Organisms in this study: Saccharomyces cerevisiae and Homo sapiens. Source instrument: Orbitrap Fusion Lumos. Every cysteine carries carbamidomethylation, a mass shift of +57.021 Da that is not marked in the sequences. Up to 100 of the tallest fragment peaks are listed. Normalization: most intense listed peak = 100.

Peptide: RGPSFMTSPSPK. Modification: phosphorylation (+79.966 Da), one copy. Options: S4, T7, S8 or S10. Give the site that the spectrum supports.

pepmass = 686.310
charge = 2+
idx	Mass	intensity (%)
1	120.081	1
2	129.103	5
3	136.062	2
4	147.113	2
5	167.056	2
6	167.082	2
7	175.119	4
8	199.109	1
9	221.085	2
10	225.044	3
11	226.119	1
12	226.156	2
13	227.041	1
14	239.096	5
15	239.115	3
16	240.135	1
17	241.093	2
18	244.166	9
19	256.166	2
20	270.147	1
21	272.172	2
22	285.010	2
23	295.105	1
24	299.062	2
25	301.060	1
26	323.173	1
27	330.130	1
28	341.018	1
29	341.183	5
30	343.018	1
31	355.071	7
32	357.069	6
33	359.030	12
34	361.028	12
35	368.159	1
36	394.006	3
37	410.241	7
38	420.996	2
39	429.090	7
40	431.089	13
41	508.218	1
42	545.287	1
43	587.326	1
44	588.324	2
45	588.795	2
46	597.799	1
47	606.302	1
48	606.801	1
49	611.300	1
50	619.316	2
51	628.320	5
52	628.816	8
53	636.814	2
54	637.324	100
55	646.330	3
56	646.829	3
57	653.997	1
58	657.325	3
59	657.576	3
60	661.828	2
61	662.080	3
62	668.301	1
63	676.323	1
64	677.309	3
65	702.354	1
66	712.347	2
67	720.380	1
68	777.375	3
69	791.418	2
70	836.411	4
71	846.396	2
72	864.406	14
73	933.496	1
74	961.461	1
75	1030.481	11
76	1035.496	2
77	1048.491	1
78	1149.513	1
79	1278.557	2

The site that agrees with y4 at 508.218, b8 at 864.406 and b9 at 961.461 is S10 and not S8. S10 fits y4 at 508.218, b7 at 777.375 and b8 at 864.406; the alternative, T7, fails to. Fits S10, not S4: y4 at 508.218, b7 at 777.375 and b8 at 864.406. RGPSFMTSPS(+79.97)PK, modified at S10.

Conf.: 99%
Assignments:
120.081  immonium F
129.103  y1-H2O
147.113  y1
226.156  y2-H2O
244.166  y2
410.241  y4-H3PO4
508.218  y4
545.287  b5
637.324  parent-H3PO4++
676.323  b6
677.309  parent-H2O++
777.375  b7
836.411  a8
846.396  b8-H2O
864.406  b8
961.461  b9
1030.481  b10-H3PO4